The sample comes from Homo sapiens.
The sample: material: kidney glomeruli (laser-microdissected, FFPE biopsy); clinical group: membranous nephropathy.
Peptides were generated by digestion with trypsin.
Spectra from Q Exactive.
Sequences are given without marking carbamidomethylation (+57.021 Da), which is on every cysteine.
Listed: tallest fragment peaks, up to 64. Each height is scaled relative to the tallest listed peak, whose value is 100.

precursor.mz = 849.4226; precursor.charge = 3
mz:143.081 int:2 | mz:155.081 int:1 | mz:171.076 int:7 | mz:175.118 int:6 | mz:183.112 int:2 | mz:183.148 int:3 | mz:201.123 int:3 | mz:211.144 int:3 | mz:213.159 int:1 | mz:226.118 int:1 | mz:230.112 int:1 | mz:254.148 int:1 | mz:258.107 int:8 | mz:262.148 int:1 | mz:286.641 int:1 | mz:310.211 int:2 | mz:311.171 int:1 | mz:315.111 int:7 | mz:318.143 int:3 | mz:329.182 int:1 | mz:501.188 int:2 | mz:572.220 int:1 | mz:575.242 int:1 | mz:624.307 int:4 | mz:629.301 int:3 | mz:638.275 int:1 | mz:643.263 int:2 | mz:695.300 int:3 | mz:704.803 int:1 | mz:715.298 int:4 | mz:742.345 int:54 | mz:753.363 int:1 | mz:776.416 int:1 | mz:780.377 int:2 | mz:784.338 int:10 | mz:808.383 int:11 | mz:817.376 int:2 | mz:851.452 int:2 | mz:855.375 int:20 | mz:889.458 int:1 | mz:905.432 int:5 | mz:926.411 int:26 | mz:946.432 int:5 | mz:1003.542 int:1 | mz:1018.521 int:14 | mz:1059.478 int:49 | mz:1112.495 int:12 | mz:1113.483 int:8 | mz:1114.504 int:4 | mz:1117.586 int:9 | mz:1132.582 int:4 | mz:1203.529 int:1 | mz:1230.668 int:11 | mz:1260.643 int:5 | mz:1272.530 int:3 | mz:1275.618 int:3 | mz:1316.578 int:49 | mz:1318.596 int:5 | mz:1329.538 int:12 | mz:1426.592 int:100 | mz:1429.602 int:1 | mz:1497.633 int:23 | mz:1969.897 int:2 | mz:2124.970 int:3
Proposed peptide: IVPLP[Oxidation]GPP[Oxidation]GAEGLP[Oxidation]GSP[Oxidation]GFP[Oxidation]GPQGDR [possible] / IVPLPGP[Oxidation]P[Oxidation]GAEGLP[Oxidation]GSP[Oxidation]GFP[Oxidation]GPQGDR [unlikely]
Observed mass: 2545.246 Da
Peak annotations (first sequence): 742.345 (y7), 1316.578 (y13), 1059.478 (y10), 1230.668 (b13), 1117.586 (b12), 258.107 (internal GAE), 175.118 (y1), 946.432 (y9), 318.143 (internal P[Oxidation]GF), 629.301 (y6), 310.211 (b3), 575.242 (internal P[Oxidation]GSP[Oxidation]GF), 213.159 (b2), 286.641 (y5 2+), 1203.529 (y12)